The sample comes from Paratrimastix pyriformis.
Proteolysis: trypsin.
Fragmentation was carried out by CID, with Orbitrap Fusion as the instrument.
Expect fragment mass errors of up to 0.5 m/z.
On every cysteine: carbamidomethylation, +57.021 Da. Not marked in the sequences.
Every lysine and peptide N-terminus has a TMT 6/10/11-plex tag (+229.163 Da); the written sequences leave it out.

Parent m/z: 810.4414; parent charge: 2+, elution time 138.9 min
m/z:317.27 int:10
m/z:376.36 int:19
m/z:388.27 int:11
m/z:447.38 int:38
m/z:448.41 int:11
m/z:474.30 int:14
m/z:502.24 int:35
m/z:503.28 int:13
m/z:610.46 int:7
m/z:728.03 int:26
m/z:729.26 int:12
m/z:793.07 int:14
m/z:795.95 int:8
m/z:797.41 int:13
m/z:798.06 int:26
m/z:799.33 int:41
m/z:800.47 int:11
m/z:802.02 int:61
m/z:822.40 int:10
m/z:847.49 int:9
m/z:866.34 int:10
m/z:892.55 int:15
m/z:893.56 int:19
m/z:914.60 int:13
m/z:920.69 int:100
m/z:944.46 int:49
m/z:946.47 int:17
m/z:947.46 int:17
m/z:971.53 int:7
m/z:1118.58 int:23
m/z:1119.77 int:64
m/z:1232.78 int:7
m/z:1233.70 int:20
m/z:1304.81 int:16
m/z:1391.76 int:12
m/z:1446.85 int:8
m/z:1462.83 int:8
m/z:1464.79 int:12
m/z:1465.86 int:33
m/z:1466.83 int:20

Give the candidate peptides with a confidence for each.
SANPEAFWSLLR, probability 0.99

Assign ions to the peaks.
317.27 b1+ | 388.27 b2+ | 474.30 a3+ | 502.24 b3+ | 503.28 b3+ isotope | 610.46 b9++ | 799.33 b6+ | 800.47 b6+ isotope | 892.55 y7+ | 946.47 b7+ | 1118.58 y9+ | 1232.78 y10+

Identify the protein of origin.
Narbonolide/10-deoxymethynolide synthase PikA1 (PAPYR_8948, A0ABQ8U9J5), residues 9295 to 9306.

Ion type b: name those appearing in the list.
b1, b2, b3, b6, b7 and b9.

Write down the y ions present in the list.
y7, y9 and y10.

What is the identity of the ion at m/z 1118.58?
m/z 1118.58 is identified as y9+, representing the last 9 residues (PEAFWSLLR), charge 1+.